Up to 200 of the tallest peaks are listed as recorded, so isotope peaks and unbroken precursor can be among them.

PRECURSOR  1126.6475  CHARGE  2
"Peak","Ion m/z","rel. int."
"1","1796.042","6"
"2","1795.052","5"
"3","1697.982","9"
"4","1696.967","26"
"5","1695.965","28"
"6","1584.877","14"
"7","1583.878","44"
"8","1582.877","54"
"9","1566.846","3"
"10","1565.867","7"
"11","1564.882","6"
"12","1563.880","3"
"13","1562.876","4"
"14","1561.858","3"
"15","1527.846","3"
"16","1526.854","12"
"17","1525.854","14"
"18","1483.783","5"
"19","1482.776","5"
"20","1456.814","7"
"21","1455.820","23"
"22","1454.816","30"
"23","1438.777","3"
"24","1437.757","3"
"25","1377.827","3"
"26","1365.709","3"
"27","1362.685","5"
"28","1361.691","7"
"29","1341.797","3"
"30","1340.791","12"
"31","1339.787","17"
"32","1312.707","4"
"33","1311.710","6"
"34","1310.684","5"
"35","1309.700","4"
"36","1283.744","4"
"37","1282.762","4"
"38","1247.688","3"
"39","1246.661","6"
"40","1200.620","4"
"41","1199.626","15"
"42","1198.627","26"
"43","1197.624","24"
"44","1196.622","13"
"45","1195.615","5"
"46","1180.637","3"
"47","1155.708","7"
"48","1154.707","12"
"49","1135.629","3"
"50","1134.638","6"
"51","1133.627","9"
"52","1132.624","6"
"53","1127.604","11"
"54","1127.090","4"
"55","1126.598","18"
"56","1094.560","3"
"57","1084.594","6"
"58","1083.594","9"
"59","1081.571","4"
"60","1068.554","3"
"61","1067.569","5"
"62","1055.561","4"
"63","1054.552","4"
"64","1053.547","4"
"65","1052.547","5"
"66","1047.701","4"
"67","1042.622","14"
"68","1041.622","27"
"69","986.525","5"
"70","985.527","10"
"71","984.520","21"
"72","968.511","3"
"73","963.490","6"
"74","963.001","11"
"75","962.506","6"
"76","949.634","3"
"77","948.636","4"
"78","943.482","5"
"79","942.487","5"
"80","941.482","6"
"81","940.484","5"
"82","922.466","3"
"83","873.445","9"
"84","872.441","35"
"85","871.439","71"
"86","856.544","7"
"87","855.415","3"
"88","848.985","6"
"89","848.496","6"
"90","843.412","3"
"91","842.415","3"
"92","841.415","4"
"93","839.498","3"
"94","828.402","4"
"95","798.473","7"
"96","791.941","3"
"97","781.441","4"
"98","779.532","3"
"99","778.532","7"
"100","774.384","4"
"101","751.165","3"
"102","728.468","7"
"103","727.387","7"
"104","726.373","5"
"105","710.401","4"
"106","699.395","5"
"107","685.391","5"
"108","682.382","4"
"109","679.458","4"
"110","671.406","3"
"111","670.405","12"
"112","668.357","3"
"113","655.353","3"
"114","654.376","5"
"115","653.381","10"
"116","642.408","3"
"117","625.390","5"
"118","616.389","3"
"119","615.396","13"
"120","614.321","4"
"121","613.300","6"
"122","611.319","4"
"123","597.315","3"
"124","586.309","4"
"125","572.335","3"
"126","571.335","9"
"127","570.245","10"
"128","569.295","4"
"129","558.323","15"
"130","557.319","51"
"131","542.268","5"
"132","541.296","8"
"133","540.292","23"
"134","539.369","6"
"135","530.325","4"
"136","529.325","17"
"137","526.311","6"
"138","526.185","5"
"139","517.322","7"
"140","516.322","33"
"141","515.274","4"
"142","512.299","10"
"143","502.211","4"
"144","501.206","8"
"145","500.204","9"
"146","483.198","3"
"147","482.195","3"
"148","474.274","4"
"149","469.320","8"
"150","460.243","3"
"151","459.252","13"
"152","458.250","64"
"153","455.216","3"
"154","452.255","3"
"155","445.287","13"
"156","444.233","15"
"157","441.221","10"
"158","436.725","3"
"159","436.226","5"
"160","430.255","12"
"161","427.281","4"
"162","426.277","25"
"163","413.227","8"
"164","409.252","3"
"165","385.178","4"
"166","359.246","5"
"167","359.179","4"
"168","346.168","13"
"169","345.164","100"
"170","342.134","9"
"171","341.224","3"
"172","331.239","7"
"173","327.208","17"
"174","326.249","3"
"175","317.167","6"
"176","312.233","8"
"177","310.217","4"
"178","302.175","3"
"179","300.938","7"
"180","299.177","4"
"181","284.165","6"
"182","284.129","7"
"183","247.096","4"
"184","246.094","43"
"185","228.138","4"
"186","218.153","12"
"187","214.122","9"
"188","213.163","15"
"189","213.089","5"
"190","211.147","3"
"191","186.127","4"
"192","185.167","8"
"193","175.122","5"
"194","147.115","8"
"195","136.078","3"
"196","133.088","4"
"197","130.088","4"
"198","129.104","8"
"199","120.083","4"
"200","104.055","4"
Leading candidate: MNVLVIGAN[Deamidated]GQIGQQLVANIAK
Conf.: secure
Lower-ranked matches: nothing close
PTMs: deamidation on N9 | Chemical formula: C98H170N28O30S | Calculated monoisotopic mass: 2251.2358 Da | Share of listed intensity explained: 54% | Backbone bonds with an ion: 18 of 21 | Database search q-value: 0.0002 | Protein: NAD(P)-dependent oxidoreductase (BTBSAS_160032, A0A1D2K1K0) | Position in protein: 1-22 | Species: Brochothrix thermosphacta | Order not fixed by the main ion series: M1-N2, G13-Q14, Q15-L16
Matched peaks:
  147.115 y1
  218.153 y2
  331.239 y3
  445.287 y4
  516.322 y5
  615.396 y6
  856.544 y8
  1041.622 y10
  1154.707 y11
  1282.762 y12
  1339.787 y13
  1454.816 y14
  1525.854 y15
  1582.877 y16
  791.941 y16²⁺
  1695.965 y17
  246.094 b2
  345.164 b3
  458.250 b4
  557.319 b5
  670.405 b6
  798.473 b8
  129.104 y1-H2O
  130.088 y1-NH3
  441.221 b4-NH3
  540.292 b5-NH3
  653.381 b6-NH3
  710.401 b7-NH3
  781.441 b8-NH3
  317.167 a3
  430.255 a4
  529.325 a5
  642.408 a6
  185.167 internal-VL-CO
  186.127 internal-NV-CO
  213.163 internal-VL
  214.122 internal-NV
  228.138 internal-NI
  299.177 internal-GQI
  312.233 internal-VLV
  326.249 internal-LVI
  327.208 internal-NVL
  341.224 internal-QLV
  426.277 internal-NVLV
  104.055 immonium M
  247.096 b2+i
  346.168 b3+i
  427.281 internal-NVLV+i
  459.252 b4+i
  517.322 y5+i
  530.325 a5+i
  541.296 b5-NH3+i
  558.323 b5+i
  671.406 b6+i
  1042.622 y10+i
  1155.708 y11+i
  1340.791 y13+i
  1341.797 y13+2i
  1455.820 y14+i
  1456.814 y14+2i
  1526.854 y15+i
  1527.846 y15+2i
  1583.878 y16+i
  1584.877 y16+2i
  1696.967 y17+i
  1697.982 y17+2i

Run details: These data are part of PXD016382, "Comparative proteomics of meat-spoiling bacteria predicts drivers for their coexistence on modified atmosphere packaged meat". Sample conditions: material: bacterial cells; medium: meat simulation medium; time: exponential growth phase. Protein digestion was performed with trypsin. MS2 spectra: HCD, acquired on Q Exactive HF-X.